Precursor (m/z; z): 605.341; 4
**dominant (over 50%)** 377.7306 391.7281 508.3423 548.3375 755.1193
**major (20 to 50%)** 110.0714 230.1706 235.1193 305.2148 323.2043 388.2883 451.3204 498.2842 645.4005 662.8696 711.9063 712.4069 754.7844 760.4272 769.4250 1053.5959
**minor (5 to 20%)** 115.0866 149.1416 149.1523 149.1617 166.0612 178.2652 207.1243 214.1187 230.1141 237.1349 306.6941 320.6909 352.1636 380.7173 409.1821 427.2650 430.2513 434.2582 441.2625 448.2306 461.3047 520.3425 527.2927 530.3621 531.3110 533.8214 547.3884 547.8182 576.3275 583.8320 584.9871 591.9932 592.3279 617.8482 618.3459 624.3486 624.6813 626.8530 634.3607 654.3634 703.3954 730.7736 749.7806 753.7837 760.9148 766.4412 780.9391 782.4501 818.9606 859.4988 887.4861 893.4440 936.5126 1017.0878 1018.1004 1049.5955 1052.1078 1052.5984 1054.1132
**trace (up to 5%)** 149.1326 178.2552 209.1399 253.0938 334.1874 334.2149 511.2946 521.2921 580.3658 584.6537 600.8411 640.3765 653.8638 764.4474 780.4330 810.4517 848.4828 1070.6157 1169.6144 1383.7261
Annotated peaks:
m/z 451.32: y1 +K[TMTpro]
m/z 508.34: y2 +G
m/z 760.43: y4 +DH
m/z 380.72: y4++
m/z 859.50: y5 +V
m/z 430.25: y5++
m/z 527.29: y7++ +GH
m/z 583.83: y8++ +I
m/z 634.36: y9++ +T
m/z 662.87: y10++ +G
m/z 712.41: y11++ +V
m/z 769.43: y12++ +N
m/z 818.96: y13++ +V
m/z 624.35: y15+++ +PH
m/z 548.34: b2 +DK[TMTpro]
m/z 782.45: b4 +PH
m/z 391.73: b4++
m/z 441.26: b5++ +V
m/z 498.28: b6++ +N
m/z 547.82: b7++ +V
m/z 576.33: b8++ +G
m/z 626.85: b9++ +T
m/z 711.91: b11++ +IG
m/z 780.43: b12++ +H
m/z 887.49: b14++ +VD
m/z 591.99: b14+++
m/z 653.86: y10-H2O++
m/z 654.36: y10-NH3++
m/z 760.91: y12-NH3++
m/z 810.45: y13-NH3++
m/z 531.31: b2-NH3
m/z 764.45: b4-H2O
m/z 617.85: b9-H2O++
m/z 618.35: b9-NH3++
m/z 703.40: b11-NH3++
m/z 520.34: a2
m/z 600.84: parent-H2O++++
m/z 207.12: internal-PH-CO
m/z 209.14: internal-HV-CO
m/z 214.12: internal-VN
m/z 235.12: internal-PH
m/z 237.13: internal-HV
m/z 253.09: internal-DH
m/z 334.19: internal-PHV
m/z 352.16: internal-HVD
m/z 409.18: internal-GHVD
m/z 448.23: internal-PHVN
m/z 530.36: internal-K[TMTpro]P
m/z 110.07: imm. H
m/z 305.21: whole tag
m/z 592.33: b14+++ iso1
m/z 624.68: y15+++ iso1
m/z 780.94: b12++ iso1
Candidate: DK[TMTpro]PHVNVGTIGHVDHGK[TMTpro]
Conf.: 99%
Mods: a TMTpro tag on K2 and a TMTpro tag on K17
Elemental formula: C94[13C]14H174N28[15N]4O30
Calculated mass: 2417.3425 Da
Bond coverage: 14 of 16
Protein match: Elongation factor Tu, mitochondrial (Tufm, Q8BFR5)
Residues: 54-70
Taxon: Mus musculus
Precursor neutral mass: 2417.335 Da

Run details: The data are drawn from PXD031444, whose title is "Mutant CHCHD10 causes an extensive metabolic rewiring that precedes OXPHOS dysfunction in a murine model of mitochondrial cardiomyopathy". The biological material was derived from Mus musculus. The sample: material: heart. Digestion enzyme: trypsin. Instrument used: Orbitrap Fusion Lumos. Fragmentation used: HCD.